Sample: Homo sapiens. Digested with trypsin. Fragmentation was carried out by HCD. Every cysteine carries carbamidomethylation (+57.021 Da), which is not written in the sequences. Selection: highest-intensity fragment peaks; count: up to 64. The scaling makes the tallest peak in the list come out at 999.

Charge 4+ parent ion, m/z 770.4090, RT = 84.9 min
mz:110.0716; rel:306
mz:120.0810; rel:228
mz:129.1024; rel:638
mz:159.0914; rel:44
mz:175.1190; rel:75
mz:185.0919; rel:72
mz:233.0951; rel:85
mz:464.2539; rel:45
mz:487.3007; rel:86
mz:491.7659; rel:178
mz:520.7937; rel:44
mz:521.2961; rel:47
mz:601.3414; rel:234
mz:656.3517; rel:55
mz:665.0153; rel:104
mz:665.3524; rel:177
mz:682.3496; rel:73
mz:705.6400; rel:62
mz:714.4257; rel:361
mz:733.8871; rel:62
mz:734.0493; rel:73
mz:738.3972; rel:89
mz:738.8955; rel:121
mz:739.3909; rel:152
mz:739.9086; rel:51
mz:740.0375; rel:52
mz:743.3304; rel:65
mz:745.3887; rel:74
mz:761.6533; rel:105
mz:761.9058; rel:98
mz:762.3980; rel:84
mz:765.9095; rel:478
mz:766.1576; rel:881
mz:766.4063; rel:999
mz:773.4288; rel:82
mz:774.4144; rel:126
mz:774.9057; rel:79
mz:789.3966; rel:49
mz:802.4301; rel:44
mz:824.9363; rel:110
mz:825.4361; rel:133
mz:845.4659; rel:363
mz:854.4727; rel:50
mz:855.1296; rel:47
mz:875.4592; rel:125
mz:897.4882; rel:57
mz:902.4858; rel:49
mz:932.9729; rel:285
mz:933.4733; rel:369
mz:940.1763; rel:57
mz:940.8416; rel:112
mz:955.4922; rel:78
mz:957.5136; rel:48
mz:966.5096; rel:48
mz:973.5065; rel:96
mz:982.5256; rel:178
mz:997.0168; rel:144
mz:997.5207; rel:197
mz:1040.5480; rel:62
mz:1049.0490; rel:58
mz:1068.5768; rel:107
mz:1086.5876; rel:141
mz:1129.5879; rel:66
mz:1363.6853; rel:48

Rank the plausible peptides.
EMKEKDVLIKDTTALSFFHMLNGAALR
Match confidence: 99%

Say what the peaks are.
766.4063,b13^2
766.1576,prec-17^4
765.9095,prec-18^4
933.4733,y17^2 isotope
845.4659,y8
714.4257,y7
110.0716,imm. H
932.9729,y17^2
601.3414,y6
120.0810,imm. F
997.5207,y18^2 isotope
982.5256,y9
491.7659,y9^2
665.3524,b11^2
739.3909,y13^2 isotope
997.0168,y18^2
1086.5876,b9
825.4361,y15^2 isotope
774.4144,y14^2
875.4592,y16^2
738.8955,y13^2
824.9363,y15^2
1068.5768,b9-18
665.0153,y18^3
973.5065,b8
487.3007,y5
233.0951,a2
773.4288,y21^3
955.4922,b8-18
175.1190,y1
745.3887,b19^3
682.3496,y12^2
1129.5879,y10
1049.0490,b18^2
940.1763,y25^3
897.4882,y24^3
656.3517,b11-18^2
854.4727,y23^3
1363.6853,y12
966.5096,b17-18^2

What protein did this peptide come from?
Leucine-rich PPR motif-containing protein, mitochondrial (LRPPRC, P42704), residues 773 to 799.

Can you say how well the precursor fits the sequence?
The expected m/z is 770.4083, making the error +0.9 ppm.